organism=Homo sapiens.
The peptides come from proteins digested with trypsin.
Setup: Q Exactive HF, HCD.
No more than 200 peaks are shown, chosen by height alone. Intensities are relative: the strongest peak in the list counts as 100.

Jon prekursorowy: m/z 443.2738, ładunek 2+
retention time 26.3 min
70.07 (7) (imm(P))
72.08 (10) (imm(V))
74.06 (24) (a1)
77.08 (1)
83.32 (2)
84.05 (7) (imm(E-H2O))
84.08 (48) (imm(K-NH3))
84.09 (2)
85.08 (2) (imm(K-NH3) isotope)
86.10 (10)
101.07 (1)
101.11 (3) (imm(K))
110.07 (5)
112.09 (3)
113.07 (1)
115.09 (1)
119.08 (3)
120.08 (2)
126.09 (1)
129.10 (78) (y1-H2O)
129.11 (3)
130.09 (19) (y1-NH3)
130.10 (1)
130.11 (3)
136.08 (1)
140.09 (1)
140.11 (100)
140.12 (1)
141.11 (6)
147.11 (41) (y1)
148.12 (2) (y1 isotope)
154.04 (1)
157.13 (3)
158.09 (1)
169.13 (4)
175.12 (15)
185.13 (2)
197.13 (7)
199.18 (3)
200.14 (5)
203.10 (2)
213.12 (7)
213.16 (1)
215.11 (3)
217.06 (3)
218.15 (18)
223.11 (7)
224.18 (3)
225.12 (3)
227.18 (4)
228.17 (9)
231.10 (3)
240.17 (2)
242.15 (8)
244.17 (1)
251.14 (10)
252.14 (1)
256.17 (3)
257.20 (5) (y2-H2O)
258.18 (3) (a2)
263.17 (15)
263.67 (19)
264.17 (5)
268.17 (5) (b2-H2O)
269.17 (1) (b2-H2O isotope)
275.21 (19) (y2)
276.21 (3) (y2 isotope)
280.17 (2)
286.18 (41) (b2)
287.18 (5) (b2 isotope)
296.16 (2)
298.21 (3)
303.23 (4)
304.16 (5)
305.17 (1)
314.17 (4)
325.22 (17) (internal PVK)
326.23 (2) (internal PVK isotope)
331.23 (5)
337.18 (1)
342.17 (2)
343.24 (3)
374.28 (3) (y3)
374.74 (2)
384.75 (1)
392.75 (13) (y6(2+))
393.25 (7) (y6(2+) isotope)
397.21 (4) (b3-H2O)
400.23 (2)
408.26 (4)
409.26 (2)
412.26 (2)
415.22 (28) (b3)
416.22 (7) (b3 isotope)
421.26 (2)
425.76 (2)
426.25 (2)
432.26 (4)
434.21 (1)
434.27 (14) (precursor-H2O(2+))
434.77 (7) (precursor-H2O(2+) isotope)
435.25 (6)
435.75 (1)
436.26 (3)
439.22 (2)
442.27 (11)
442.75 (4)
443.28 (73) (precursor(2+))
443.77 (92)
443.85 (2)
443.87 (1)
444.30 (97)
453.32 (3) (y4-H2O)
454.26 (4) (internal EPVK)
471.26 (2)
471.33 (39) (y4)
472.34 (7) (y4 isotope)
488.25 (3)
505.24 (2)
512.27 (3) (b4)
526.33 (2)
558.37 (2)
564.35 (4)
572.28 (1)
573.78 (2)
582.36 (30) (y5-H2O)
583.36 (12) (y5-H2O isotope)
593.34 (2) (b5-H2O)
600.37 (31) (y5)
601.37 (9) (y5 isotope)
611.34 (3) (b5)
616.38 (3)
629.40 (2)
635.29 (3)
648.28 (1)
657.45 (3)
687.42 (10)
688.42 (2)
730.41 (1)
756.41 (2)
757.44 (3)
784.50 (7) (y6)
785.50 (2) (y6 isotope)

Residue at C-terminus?
Lysine (K).

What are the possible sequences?
TK(+56.03)EPVKK (prob. 90%)

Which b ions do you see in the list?
b2, b3, b4 and b5.

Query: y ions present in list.
y1, y2, y3, y4, y5 and y6.

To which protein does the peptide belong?
Heterogeneous nuclear ribonucleoprotein D0 (HNRNPD, Q14103), residues 177 to 183.

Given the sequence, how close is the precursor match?
Calculation gives m/z 443.2738, hence an error of -0.1 ppm.